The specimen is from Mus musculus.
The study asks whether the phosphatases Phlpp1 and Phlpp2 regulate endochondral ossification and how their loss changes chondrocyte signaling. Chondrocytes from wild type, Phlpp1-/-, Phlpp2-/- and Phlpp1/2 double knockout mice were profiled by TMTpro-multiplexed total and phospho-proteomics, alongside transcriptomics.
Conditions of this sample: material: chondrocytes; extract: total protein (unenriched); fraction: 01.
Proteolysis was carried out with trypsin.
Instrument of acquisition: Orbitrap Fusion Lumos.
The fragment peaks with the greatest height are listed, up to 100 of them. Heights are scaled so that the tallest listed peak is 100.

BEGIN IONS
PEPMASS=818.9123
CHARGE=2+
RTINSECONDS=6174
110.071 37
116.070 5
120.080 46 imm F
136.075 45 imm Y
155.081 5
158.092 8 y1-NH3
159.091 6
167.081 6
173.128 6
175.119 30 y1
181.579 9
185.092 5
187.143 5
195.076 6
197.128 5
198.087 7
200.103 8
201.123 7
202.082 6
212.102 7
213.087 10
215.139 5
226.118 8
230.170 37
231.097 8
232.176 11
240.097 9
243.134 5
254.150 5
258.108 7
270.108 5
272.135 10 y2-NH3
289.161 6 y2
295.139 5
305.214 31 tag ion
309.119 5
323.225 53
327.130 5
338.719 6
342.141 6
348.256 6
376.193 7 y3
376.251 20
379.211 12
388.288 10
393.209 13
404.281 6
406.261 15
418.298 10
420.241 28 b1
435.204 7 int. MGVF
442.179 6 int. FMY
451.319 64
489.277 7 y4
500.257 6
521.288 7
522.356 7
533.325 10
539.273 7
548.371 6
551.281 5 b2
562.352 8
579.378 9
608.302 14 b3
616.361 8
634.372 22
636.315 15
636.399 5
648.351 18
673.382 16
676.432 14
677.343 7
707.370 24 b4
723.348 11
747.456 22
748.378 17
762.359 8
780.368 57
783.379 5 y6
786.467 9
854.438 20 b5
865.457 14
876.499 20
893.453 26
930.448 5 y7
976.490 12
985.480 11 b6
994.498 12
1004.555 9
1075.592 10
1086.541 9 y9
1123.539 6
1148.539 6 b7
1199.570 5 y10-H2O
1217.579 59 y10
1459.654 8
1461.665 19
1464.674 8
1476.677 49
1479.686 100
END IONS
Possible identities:
#1 (tmtpro)-DMGVFMYISNR: near certain
PTMs: a TMTpro tag on the N-terminus
Formula: C66[13C]7H114N16[15N]2O20S2
Calculated mass: 1635.8074 Da
Error: +1.6 ppm
Bonds covered: 10 of 10
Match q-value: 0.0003
From protein: Procollagen-lysine,2-oxoglutarate 5-dioxygenase 2 (Plod2, Q9R0B9)
Residues: 499-509
Protein's organism: Mus musculus
Neutral mass: 1635.810 Da
Order not fixed by the main ion series: none